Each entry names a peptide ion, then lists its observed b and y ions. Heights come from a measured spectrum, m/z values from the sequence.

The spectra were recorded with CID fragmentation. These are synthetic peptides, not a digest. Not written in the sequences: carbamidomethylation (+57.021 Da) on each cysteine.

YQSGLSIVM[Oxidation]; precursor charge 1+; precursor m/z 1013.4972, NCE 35
{292.129, 6%} = b2; {378.206, 5%} = y3
{379.161, 1%} = b3; {436.183, 3%} = b4
{465.238, 24%} = y4; {549.267, 13%} = b5
{578.322, 5%} = y5; {635.343, 18%} = y6
{636.299, 17%} = b6; {722.375, 66%} = y7
{749.383, 67%} = b7; {848.451, 100%} = b8
{850.434, 5%} = y8

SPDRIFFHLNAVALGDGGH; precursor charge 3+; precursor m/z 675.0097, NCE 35
{213.098, 2%} = y2; {228.614, 3%} = b4++
{270.120, 13%} = y3; {285.156, 2%} = b5++
{300.119, 1%} = b3; {363.182, 2%} = y8++
{385.147, 5%} = y4; {398.701, 2%} = y9++
{432.224, 1%} = b7++; {442.168, 22%} = y5
{456.220, 4%} = b4; {500.754, 68%} = b8++
{512.265, 3%} = y11++; {555.252, 28%} = y6
{557.296, 44%} = b9++; {569.304, 9%} = b5
{580.794, 8%} = y12++; {614.317, 86%} = b10++
{626.289, 72%} = y7; {649.836, 100%} = b11++
{654.328, 33%} = y13++; {699.370, 58%} = b12++
{716.373, 12%} = b6; {725.358, 37%} = y8
{727.862, 9%} = y14++; {734.888, 66%} = b13++
{784.404, 8%} = y15++; {791.430, 37%} = b14++
{796.395, 23%} = y9; {819.941, 9%} = b15++
{862.455, 7%} = y16++; {863.441, 32%} = b7
{877.455, 54%} = b16++; {905.965, 7%} = b17++
{910.438, 50%} = y10; {919.968, 4%} = y17++
{934.476, 56%} = b18++; {968.495, 2%} = y18++
{1000.500, 17%} = b8; {1023.522, 18%} = y11
{1113.584, 4%} = b9; {1298.664, 2%} = b11

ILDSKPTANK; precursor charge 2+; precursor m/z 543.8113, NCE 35
{227.175, 24%} = b2; {261.156, 4%} = y2
{332.193, 2%} = y3; {342.202, 18%} = b3
{373.214, 32%} = y7++; {429.234, 10%} = b4
{430.727, 65%} = y8++; {433.241, 2%} = y4
{470.759, 2%} = b9++; {487.269, 72%} = y9++
{530.293, 69%} = y5; {557.329, 6%} = b5
{654.382, 1%} = b6; {658.388, 11%} = y6
{745.420, 39%} = y7; {755.430, 2%} = b7
{826.467, 7%} = b8; {860.447, 100%} = y8
{940.510, 13%} = b9; {973.531, 6%} = y9

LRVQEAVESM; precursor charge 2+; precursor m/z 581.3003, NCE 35
{237.090, 33%} = y2; {270.192, 4%} = b2
{349.203, 4%} = b6++; {366.133, 29%} = y3
{369.261, 2%} = b3; {398.737, 6%} = b7++
{463.259, 15%} = b8++; {465.201, 10%} = y4
{497.319, 25%} = b4; {506.775, 47%} = b9++
{524.758, 2%} = y9++; {536.238, 7%} = y5
{626.362, 12%} = b5; {665.281, 7%} = y6
{697.399, 22%} = b6; {793.340, 1%} = y7
{796.468, 100%} = b7; {892.408, 4%} = y8
{925.510, 66%} = b8; {1012.542, 18%} = b9

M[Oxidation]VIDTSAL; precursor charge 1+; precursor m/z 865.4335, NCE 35
{247.111, 1%} = b2; {360.195, 17%} = b3
{475.222, 18%} = b4; {506.246, 9%} = y5
{576.270, 36%} = b5; {619.330, 17%} = y6
{663.302, 28%} = b6; {718.398, 1%} = y7
{734.339, 100%} = b7

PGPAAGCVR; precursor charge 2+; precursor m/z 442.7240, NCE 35
{155.081, 4%} = b2; {175.119, 1%} = y1
{252.134, 2%} = b3; {323.171, 8%} = b4
{365.687, 100%} = y7++; {394.208, 29%} = b5
{434.218, 4%} = y3; {491.239, 28%} = y4
{562.277, 21%} = y5; {633.314, 6%} = y6
{710.329, 1%} = b8; {730.366, 12%} = y7
{787.388, 10%} = y8

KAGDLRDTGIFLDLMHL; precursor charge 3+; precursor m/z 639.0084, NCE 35
{269.161, 15%} = y2; {372.188, 11%} = b4
{378.704, 5%} = b7++; {400.201, 3%} = y3
{429.227, 1%} = b8++; {444.736, 2%} = y7++
{457.738, 2%} = b9++; {501.278, 1%} = y8++
{513.285, 13%} = y4; {514.280, 19%} = b10++
{580.313, 5%} = y10++; {587.814, 8%} = b11++
{628.312, 14%} = y5; {644.356, 4%} = b12++
{701.870, 26%} = b13++; {715.877, 3%} = y12++
{741.396, 10%} = y6; {756.400, 2%} = b7
{758.412, 17%} = b14++; {772.419, 36%} = y13++
{823.932, 63%} = b15++; {829.932, 3%} = y14++
{858.443, 31%} = y15++; {888.465, 12%} = y7
{892.462, 19%} = b16++; {893.961, 100%} = y16++
{914.469, 1%} = b9; {1001.549, 1%} = y8
{1027.553, 4%} = b10; {1058.570, 1%} = y9
{1159.618, 4%} = y10; {1274.645, 2%} = y11

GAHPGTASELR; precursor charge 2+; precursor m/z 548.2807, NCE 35
{175.119, 1%} = y1; {266.125, 26%} = b3
{288.203, 16%} = y2; {415.722, 7%} = y8++
{417.246, 1%} = y3; {484.251, 29%} = y9++
{504.278, 2%} = y4; {519.770, 1%} = y10++
{521.247, 2%} = b6; {575.315, 2%} = y5
{676.362, 2%} = y6; {733.384, 9%} = y7
{808.358, 14%} = b9; {830.437, 100%} = y8
{921.442, 2%} = b10

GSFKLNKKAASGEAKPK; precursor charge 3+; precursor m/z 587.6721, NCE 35
{186.634, 1%} = y3++; {222.152, 1%} = y4++
{244.166, 16%} = y2; {315.184, 2%} = y6++
{358.701, 4%} = y7++; {372.261, 3%} = y3
{388.227, 2%} = b7++; {394.219, 5%} = y8++
{420.224, 5%} = b4; {429.738, 3%} = y9++
{443.298, 28%} = y4; {452.274, 23%} = b8++
{487.793, 54%} = b9++; {493.785, 17%} = y10++
{523.311, 65%} = b10++; {533.308, 16%} = b5
{557.833, 11%} = y11++; {566.827, 33%} = b11++
{572.340, 27%} = y5; {595.338, 2%} = b12++
{614.854, 10%} = y12++; {629.362, 13%} = y6
{647.351, 20%} = b6; {659.859, 31%} = b13++
{671.396, 30%} = y13++; {695.378, 14%} = b14++
{716.394, 25%} = y7; {735.444, 16%} = y14++
{759.425, 100%} = b15++; {775.446, 17%} = b7
{787.431, 27%} = y8; {807.952, 41%} = b16++
{808.978, 5%} = y15++; {858.468, 27%} = y9
{903.541, 4%} = b8; {974.578, 9%} = b9
{986.563, 3%} = y10; {1045.615, 4%} = b10

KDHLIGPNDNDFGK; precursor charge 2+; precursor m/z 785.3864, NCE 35
{244.129, 3%} = b2; {351.203, 16%} = y3
{381.188, 4%} = b3; {466.230, 3%} = y4
{494.272, 12%} = b4; {495.754, 3%} = b9++
{580.273, 20%} = y5; {595.296, 1%} = y11++
{607.356, 47%} = b5; {610.289, 3%} = b11++
{663.826, 26%} = y12++; {664.378, 37%} = b6
{683.823, 6%} = b12++; {695.299, 4%} = y6
{712.334, 10%} = b13++; {721.339, 22%} = y13++
{809.342, 1%} = y7; {875.473, 2%} = b8
{906.395, 21%} = y8; {963.417, 100%} = y9
{990.500, 15%} = b9; {1076.501, 46%} = y10
{1104.543, 2%} = b10; {1189.585, 11%} = y11
{1219.570, 22%} = b11; {1326.644, 7%} = y12
{1366.639, 5%} = b12; {1423.660, 2%} = b13
{1441.671, 2%} = y13

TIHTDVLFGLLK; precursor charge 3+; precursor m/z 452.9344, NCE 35
{147.113, 1%} = y1; {187.144, 1%} = y3++
{260.197, 2%} = y2; {284.640, 3%} = b5++
{289.189, 33%} = y5++; {334.174, 12%} = b6++
{345.731, 23%} = y6++; {373.281, 4%} = y3
{390.716, 44%} = b7++; {395.265, 1%} = y7++
{430.302, 43%} = y4; {464.250, 7%} = b8++
{492.761, 2%} = b9++; {549.303, 3%} = b10++
{568.273, 6%} = b5; {571.832, 5%} = y10++
{577.371, 100%} = y5; {605.845, 3%} = b11++
{667.341, 44%} = b6; {690.455, 16%} = y6
{780.425, 21%} = b7

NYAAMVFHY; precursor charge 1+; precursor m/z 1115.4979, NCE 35
{319.140, 2%} = y2; {349.151, 2%} = b3
{420.188, 2%} = b4; {466.208, 15%} = y3
{551.228, 5%} = b5; {565.277, 7%} = y4
{650.297, 10%} = b6; {696.317, 7%} = y5
{767.354, 8%} = y6; {797.365, 9%} = b7
{838.392, 7%} = y7; {934.424, 100%} = b8
{1001.455, 3%} = y8

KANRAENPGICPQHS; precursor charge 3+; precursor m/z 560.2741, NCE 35
{234.614, 3%} = y4++; {243.109, 19%} = y2
{314.629, 11%} = y5++; {335.685, 12%} = b6++
{371.167, 6%} = y3; {392.707, 21%} = b7++
{399.682, 5%} = y7++; {441.233, 16%} = b8++
{448.208, 52%} = y8++; {468.220, 48%} = y4
{469.744, 45%} = b9++; {470.283, 19%} = b4
{505.230, 15%} = y9++; {526.286, 83%} = b10++
{541.320, 21%} = b5; {569.751, 1%} = y10++
{605.269, 3%} = y11++; {606.301, 28%} = b11++
{628.251, 58%} = y5; {654.828, 7%} = b12++
{670.363, 12%} = b6; {683.320, 2%} = y12++
{718.857, 100%} = b13++; {740.341, 20%} = y13++
{741.335, 32%} = y6; {775.860, 89%} = y14++
{784.406, 41%} = b7; {787.386, 8%} = b14++
{798.356, 18%} = y7; {895.409, 26%} = y8
{938.480, 6%} = b9; {1009.452, 4%} = y9
{1051.564, 7%} = b10

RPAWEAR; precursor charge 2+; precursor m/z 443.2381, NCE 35
{175.119, 50%} = y1; {246.156, 80%} = y2
{254.161, 27%} = b2; {316.661, 1%} = y5++
{320.664, 2%} = b5++; {325.198, 4%} = b3
{356.182, 5%} = b6++; {365.188, 22%} = y6++
{375.199, 3%} = y3; {511.278, 11%} = b4
{561.278, 12%} = y4; {632.315, 31%} = y5
{640.320, 78%} = b5; {711.357, 97%} = b6
{729.368, 100%} = y6